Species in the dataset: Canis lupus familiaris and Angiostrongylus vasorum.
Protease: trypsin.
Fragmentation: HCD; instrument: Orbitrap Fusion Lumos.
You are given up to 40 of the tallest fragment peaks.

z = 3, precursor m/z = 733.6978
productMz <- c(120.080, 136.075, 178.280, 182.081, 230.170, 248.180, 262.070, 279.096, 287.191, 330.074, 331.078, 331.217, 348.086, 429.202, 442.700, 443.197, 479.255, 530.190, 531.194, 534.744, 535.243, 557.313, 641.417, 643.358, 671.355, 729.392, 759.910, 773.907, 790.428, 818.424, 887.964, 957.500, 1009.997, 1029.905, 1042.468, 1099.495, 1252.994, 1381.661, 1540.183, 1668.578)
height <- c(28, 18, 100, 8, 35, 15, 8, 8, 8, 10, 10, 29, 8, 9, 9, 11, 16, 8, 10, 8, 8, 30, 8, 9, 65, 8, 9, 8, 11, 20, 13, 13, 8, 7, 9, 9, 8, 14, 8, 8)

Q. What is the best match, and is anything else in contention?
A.
#1 [+229.1629]-TPENFPC[+57.0215]K[+229.1629]NLDENY - 99%

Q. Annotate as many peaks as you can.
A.
immonium F: 120.080
immonium Y: 136.075
y1: 182.081
cleaved tag: 230.170
y2-17: 279.096
b1: 331.217
b3: 557.313
a4: 643.358
b4: 671.355
internal PC[+57.0215]K[+229.1629]N: 729.392
b9^2: 773.907
a5: 790.428
b5: 818.424
b11^2: 887.964
internal PC[+57.0215]K[+229.1629]NLD: 957.500
y9: 1381.661